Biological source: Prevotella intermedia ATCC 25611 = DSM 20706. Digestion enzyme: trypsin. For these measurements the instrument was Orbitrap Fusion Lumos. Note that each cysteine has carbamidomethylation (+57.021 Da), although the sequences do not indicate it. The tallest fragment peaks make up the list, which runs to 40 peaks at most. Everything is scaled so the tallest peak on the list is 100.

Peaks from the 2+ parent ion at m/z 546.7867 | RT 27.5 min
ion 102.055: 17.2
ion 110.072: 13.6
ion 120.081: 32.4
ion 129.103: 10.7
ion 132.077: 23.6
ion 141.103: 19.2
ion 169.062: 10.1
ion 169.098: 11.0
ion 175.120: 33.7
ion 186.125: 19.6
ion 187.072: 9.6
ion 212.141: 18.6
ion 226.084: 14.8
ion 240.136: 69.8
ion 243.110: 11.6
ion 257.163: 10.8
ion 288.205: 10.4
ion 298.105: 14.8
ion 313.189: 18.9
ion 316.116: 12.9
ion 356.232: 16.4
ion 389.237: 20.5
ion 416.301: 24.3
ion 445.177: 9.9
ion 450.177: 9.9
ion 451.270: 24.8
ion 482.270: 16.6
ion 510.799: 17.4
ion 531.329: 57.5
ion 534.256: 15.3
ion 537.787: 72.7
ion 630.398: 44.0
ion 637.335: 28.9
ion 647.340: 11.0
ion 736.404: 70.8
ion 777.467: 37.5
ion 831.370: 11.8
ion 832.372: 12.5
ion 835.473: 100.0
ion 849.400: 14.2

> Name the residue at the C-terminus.
The residue is arginine (R).

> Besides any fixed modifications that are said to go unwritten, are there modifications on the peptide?
No reportable modification.

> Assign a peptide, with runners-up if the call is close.
#1 EGEFVDKIR: near certain, 99%

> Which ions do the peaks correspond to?
102.055: a1
120.081: imm. F
169.062: b2-H2O
175.120: y1
187.072: b2
257.163: y4-H2O²⁺
288.205: y2
298.105: b3-H2O
316.116: b3
389.237: y6²⁺
416.301: y3
445.177: b4-H2O
482.270: y8²⁺
531.329: y4
537.787: p-H2O²⁺
630.398: y5
777.467: y6

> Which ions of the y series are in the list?
y1, y2, y3, y4, y5, y6 and y8.

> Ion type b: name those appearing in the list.
b2 and b3.